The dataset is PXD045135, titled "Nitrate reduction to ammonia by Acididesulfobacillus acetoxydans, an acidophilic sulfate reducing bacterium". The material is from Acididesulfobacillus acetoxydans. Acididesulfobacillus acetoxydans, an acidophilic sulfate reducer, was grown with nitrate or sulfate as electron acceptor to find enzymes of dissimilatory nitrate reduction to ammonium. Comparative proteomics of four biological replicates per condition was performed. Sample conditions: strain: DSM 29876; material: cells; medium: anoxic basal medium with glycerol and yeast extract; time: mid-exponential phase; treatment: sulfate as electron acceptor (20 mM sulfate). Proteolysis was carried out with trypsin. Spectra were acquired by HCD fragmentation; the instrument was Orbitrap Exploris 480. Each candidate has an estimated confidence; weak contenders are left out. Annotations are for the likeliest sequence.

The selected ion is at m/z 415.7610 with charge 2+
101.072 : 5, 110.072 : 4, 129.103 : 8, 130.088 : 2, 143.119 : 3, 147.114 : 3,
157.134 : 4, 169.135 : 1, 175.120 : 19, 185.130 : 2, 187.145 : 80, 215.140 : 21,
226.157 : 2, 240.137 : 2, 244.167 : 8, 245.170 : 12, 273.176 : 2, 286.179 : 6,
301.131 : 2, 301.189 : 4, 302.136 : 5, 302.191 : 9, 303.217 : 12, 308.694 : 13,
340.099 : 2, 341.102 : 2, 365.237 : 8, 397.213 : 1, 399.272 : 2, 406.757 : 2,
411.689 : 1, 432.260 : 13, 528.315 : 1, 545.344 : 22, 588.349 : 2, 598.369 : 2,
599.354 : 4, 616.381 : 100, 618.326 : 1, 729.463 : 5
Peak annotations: 157.13 is int. LA-CO | 175.12 is y1 | 185.13 is int. LA | 187.15 is a2 | 215.14 is b2 | 273.18 is y4++ | 286.18 is b3 | 303.22 is y2 | 308.69 is y5++ | 365.24 is y6++ | 406.76 is parent-H2O++ | 432.26 is y3 | 528.32 is y4-NH3 | 545.34 is y4 | 598.37 is y5-H2O | 599.35 is y5-NH3 | 616.38 is y5 | 729.46 is y6
Hits:
1. TLAIEKR 99%
Mods: none
Theoretical neutral mass: 829.5022 Da
Precursor error: +6.4 ppm
Explained intensity: 79%
Bond coverage: 6 of 6
Protein: DNA recombination RmuC (DEACI_4032, A0A8S0WA76)
Location: 348-354
Observed mass: 829.507 Da